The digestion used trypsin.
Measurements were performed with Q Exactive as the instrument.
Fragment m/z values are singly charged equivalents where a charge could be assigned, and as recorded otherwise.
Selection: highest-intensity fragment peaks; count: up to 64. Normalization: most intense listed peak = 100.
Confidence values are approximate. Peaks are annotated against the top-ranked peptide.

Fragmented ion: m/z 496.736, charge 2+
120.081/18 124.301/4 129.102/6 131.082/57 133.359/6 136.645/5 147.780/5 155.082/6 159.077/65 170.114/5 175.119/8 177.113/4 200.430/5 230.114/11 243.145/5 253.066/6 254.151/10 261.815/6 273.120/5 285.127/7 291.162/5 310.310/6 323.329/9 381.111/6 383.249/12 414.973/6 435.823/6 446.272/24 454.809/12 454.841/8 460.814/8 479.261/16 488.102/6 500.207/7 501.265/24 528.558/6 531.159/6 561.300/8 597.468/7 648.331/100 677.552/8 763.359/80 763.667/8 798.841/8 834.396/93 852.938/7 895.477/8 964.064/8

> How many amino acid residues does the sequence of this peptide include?
Number of residues: 10.

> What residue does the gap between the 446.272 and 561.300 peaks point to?
The residue mass of aspartate (D) is 115.027, which matches the gap of 115.028.

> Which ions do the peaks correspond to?
y6 (648.331), y8 (834.396), y7 (763.359), b2 (159.077), a2 (131.082), y4 (446.272), b3 (230.114), y1 (175.119), y5 (561.300)

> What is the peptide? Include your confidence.
SAADSDALSR
Confidence: high, 99%

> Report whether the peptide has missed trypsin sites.
Zero missed sites.

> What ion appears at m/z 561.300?
For m/z 561.300, the assignment is y5: the last 5 residues (DALSR), charge 1+.

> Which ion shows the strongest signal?
m/z 648.331 is y6: the last 6 residues (SDALSR), charge 1+.